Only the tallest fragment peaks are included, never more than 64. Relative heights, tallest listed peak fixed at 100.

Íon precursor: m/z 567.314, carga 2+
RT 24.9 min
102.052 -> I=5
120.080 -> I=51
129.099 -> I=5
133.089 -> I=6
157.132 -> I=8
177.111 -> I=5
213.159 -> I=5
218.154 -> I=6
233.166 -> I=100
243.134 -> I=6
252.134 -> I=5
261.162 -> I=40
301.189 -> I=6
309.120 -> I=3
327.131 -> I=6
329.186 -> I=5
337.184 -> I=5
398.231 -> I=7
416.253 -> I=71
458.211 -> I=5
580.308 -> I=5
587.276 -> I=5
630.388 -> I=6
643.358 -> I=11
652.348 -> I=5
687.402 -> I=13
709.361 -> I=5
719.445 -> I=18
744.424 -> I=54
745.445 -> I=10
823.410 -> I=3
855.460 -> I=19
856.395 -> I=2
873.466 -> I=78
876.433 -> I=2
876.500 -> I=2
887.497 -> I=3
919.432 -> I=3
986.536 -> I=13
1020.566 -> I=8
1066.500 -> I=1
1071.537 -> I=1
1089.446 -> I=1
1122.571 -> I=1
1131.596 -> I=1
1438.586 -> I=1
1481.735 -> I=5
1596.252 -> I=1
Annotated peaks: 218.15 y2 +AK, 416.25 y4 +PT, 630.39 y6 +TL, 687.40 y7 +G, 744.42 y8 +G, 873.47 y9 +E, 986.54 y10 +L, 261.16 b2 +FL, 301.19 y3-H2O, 855.46 y9-H2O, 587.28 b6-H2O, 233.17 a2, 243.13 int. LE, 120.08 imm(F)
Proposed sequence: FLEGGTLPTAK
P(correct): 0.99
Mods: none; Molecular formula: C52H84N12O16; Matched intensity: 74%; Bond coverage: 7 of 10; Protein match: F-ATPase gamma subunit (LOC101502783, A0A1S3DYS3); Location: 191-201; Observed mass: 1132.613 Da; Residues whose order the peaks leave open: T6-L7, P8-T9, A10-K11

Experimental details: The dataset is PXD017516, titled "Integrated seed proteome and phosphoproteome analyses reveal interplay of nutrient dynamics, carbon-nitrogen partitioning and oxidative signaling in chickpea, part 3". Species sampled: Cicer arietinum. Phosphoproteome study of chickpea seeds across three sequential developmental phases (nutrient synthesis, accumulation and utilization), spanning the photoheterotrophic developing seed to mature and germinating seeds. TiO2-enriched phosphopeptides from each phase were analysed in triplicate. Digestion enzyme: trypsin. The instrument was TripleTOF 6600.